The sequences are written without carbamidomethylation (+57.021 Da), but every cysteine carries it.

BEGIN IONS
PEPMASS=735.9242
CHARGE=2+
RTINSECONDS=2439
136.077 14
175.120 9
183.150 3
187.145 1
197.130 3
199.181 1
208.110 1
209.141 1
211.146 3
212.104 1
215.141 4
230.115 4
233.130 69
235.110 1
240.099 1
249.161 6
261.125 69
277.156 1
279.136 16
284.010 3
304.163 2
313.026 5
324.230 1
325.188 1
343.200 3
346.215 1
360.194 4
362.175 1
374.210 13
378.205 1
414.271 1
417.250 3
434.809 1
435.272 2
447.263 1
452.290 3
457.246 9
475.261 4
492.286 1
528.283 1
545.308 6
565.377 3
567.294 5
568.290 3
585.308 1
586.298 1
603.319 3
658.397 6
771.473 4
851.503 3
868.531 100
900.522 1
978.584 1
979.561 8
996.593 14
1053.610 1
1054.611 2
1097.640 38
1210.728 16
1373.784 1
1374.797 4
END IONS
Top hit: PYITQPIIQIER
P(correct): 99%
Formula: C68H111N17O19; Neutral mass: 1469.834 Da; Order not fixed by the main ion series: none
Explained peaks: y7+ at 868.531, b2+ at 261.125, a2+ at 233.130, y9+ at 1097.640, y10+ at 1210.728, y8+ at 996.593, immonium Y at 136.077, b3+ at 374.210, b4-H2O+ at 457.246, y1+ at 175.120, y8-NH3+ at 979.561, internal YI-CO at 249.161, y4+ at 545.308, y5+ at 658.397, b4+ at 475.261, internal IT at 215.141, internal YIT-H2O at 360.194, y6+ at 771.473, internal TQ at 230.115, internal QPII at 452.290, y7-NH3+ at 851.503, internal IT-H2O at 197.130, internal PI at 211.146, internal ITQ at 343.200, internal PI-CO at 183.150, b5+ at 603.319, y3+ at 417.250, internal PIIQI at 565.377, y2+ at 304.163, b9+ at 1054.611, internal YI at 277.156, y11+ at 1373.784, internal ITQ-H2O at 325.188, internal TQ-H2O at 212.104, a3+ at 346.215, y8-H2O+ at 978.584, b5-H2O+ at 585.308, y4-NH3+ at 528.283, a4+ at 447.263, internal YIT at 378.205, b5-NH3+ at 586.298, internal PII at 324.230, internal IT-CO at 187.145

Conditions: Sample: Homo sapiens. Precursor fragmentation: HCD.